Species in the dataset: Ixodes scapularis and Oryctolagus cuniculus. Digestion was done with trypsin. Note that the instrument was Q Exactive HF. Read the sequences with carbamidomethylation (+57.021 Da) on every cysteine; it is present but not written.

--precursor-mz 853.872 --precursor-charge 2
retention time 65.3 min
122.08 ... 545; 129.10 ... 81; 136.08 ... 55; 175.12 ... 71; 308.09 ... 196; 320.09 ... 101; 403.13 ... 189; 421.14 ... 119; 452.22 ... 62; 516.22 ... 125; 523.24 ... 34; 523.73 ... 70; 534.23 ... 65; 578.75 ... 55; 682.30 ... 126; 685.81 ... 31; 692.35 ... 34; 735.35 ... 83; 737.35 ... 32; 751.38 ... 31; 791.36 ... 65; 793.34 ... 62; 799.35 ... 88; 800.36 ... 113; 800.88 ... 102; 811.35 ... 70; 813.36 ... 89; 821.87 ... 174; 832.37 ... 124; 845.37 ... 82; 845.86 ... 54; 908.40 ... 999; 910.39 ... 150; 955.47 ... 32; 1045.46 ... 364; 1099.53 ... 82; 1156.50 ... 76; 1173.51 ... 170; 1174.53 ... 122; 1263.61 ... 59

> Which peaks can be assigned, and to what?
y5 682.30; y6 +E 811.35; y7 +P 908.40; y8 +H 1045.46; y8++ 523.24; y9 +Q 1173.51; b2 +(+43.01)-EM(+15.99) 320.09; b3 +T 421.14; b4 +I 534.23; b6 +QH 799.35; y6-H2O 793.34; y9-NH3 1156.50; y9-NH3++ 578.75; y11-NH3++ 685.81; b3-H2O 403.13; b4-H2O 516.22; b6-CH4SO 735.35; precursor-CH4SO++ 821.87; precursor-NH3++ 845.37; imm Y 136.08

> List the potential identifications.
(+43.01)-EM(+15.99)TIQHPESCYRP
Certainty: fairly confident, 90%